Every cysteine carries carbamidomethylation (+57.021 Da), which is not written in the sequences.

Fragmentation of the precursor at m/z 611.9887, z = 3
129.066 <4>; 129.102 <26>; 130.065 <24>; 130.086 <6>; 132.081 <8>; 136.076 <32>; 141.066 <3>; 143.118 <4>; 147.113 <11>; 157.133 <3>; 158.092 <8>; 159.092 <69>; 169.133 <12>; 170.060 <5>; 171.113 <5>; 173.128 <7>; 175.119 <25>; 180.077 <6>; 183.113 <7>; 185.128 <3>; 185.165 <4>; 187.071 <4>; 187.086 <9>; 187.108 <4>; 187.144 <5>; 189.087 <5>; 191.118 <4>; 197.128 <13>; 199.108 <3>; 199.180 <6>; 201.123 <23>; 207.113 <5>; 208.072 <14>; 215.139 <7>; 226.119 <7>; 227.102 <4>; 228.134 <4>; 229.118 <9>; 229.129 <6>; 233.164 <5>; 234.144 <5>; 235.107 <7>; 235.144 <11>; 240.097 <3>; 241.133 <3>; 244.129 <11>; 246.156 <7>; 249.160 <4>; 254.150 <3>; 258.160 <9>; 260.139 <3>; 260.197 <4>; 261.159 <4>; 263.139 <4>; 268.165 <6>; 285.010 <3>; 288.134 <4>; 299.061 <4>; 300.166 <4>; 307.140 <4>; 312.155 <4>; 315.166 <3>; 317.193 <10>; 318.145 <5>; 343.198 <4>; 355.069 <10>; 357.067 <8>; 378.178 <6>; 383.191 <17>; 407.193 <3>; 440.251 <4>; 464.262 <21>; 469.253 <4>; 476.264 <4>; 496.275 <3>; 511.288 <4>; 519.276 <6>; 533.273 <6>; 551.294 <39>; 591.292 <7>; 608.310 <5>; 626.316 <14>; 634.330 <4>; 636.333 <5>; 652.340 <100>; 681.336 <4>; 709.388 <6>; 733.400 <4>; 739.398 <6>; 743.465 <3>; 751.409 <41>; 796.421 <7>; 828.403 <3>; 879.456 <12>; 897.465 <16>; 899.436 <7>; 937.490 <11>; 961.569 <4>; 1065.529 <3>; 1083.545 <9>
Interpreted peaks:
* 143.118 = internal-VA-CO
* 158.092 = y1-NH3
* 159.092 = imm W
* 169.133 = internal-PV-CO
* 171.113 = internal-VA
* 173.128 = internal-VT-CO
* 175.119 = y1
* 183.113 = internal-VT-H2O
* 187.071 = internal-AD
* 189.087 = internal-TS
* 197.128 = internal-PV
* 201.123 = internal-VT
* 207.113 = internal-SF-CO
* 226.119 = b2-H2O
* 227.102 = b2-NH3
* 229.118 = internal-DL
* 229.129 = y2-NH3
* 235.107 = internal-SF
* 244.129 = b2
* 246.156 = y2
* 260.139 = internal-TW-CO
* 268.165 = internal-PVA
* 288.134 = internal-TW
* 300.166 = y3-NH3
* 312.155 = internal-DPV
* 317.193 = y3
* 383.191 = internal-DPVA
* 407.193 = internal-TSFA
* 440.251 = b4
* 464.262 = y4
* 469.253 = y8++
* 496.275 = internal-PVADL
* 511.288 = b5
* 551.294 = y5
* 626.316 = b6
* 634.330 = y6-H2O
* 652.340 = y6
* 733.400 = y7-H2O
* 739.398 = b7
* 751.409 = y7
* 796.421 = b8
* 879.456 = b9-H2O
* 897.465 = b9
* 937.490 = y8
* 1065.529 = b10-H2O
* 1083.545 = b10
Call: KDPVADLGTWVTSFAAR
P(correct): 0.99
Molecular formula: C83H128N22O25
Theoretical neutral mass: 1832.9421 Da
Bond coverage: 14 of 16
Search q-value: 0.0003
Measured neutral mass: 1832.944 Da
Residues whose order the peaks leave open: K1-D2, P3-V4

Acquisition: Cleavage enzyme: trypsin. The fragmentation method was HCD, and the measurements were made on Q Exactive.